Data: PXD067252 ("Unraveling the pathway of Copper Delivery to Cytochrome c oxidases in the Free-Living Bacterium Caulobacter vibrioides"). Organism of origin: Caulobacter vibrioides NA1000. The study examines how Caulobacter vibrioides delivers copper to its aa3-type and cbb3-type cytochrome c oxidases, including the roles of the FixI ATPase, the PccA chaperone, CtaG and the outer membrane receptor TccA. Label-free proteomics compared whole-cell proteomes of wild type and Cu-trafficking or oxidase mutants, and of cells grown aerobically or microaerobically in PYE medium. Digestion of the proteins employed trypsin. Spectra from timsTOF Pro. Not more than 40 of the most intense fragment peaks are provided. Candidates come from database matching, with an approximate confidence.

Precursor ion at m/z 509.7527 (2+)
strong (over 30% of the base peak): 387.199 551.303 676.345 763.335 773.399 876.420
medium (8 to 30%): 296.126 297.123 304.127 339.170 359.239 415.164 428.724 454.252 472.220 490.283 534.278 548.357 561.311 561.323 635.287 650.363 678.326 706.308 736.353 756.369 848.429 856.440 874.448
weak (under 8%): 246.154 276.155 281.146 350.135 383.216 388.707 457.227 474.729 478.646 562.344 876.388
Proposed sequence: GSTPDAMLAR
ID confidence: very high
Formula: C41H71N13O15S
Calculated monoisotopic mass: 1017.4913 Da
Species: Caulobacter vibrioides
Measured neutral mass: 1017.491 Da
Stretches of unproven order: G1-S2, A9-R10
Fragment assignments: 246.154 is y2, 359.239 is y3, 387.199 is y7 2+, 415.164 is int(PDAM), 428.724 is y8-H2O 2+, 490.283 is y4, 561.323 is y5, 676.345 is y6, 756.369 is y7-NH3, 773.399 is y7, 856.440 is y8-H2O, 874.448 is y8